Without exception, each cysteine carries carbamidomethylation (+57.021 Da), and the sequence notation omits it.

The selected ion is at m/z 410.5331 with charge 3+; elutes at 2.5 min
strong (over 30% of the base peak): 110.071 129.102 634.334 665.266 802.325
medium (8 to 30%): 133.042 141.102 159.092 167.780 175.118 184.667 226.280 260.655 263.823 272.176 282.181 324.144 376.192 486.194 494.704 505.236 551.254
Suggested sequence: KIWHCESNR [high, 99%]
Modified residues: only the fixed ones; Molecular formula: C52H80N18O15S; Precursor error: +0.3 ppm; Intensity explained: 69%; Cleavages seen: 7 of 8; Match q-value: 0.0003; Order not shown by the fragments: S7-N8
Peak assignments:
mz,ion
175.118,y1
376.192,y3
505.236,y4
665.266,y5
802.325,y6
494.704,y7^2+
551.254,y8^2+
486.194,y7-NH3^2+
324.144,internal-WH
110.071,H immonium
133.042,C(cam) immonium
159.092,W immonium

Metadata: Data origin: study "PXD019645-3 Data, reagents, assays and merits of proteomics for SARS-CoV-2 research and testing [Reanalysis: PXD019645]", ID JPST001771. Sample conditions: material: cells. Protein digestion was performed with trypsin. These spectra were measured on Orbitrap Fusion Lumos.